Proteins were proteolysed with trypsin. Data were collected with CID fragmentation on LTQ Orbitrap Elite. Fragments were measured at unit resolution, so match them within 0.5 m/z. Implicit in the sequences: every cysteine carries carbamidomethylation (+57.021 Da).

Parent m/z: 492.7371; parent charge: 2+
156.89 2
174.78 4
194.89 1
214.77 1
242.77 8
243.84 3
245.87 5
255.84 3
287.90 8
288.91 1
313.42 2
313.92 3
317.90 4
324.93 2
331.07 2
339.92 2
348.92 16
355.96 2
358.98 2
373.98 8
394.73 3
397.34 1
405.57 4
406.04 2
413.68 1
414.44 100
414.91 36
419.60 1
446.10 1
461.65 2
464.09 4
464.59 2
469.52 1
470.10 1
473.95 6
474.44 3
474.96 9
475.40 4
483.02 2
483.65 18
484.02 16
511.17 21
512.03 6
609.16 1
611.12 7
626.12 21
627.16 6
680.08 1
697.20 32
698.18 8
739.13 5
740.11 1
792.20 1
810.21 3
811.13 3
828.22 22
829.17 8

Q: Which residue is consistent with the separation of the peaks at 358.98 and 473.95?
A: That is a gap of 114.97, so it matches aspartate (D) (residue mass 115.03).

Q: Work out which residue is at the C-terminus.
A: R, arginine.

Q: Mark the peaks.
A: y2 at 245.87; y3 at 373.98; y4 at 511.17; y5 at 626.12; y5 2+ at 313.42; y6 at 697.20; y6 2+ at 348.92; y7 at 828.22; y7 2+ at 414.44; y8 2+ at 464.09; b2 at 156.89; b3 at 287.90; b4 at 358.98; b5 at 473.95; b6 at 611.12; b7 at 739.13; prec-H2O 2+ at 483.65; y4 M+1 at 512.03; y5 M+1 at 627.16; y6 M+1 at 698.18; b7 M+1 at 740.11; y7 M+1 at 829.17

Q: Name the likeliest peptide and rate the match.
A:
1. GVMADHQAR | 0.99

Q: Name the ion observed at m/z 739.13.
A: The peak at m/z 739.13 comes from b7, that is, the first 7 residues (GVMADHQ), charge 1+.

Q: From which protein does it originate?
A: Small ribosomal subunit protein uS8 (rpsH, B5ZYU9, Rhizobium leguminosarum), residues 111 to 119.

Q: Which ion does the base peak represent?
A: The ion at m/z 414.44 is y7 2+, corresponding to the last 7 residues (MADHQAR), charge 2+.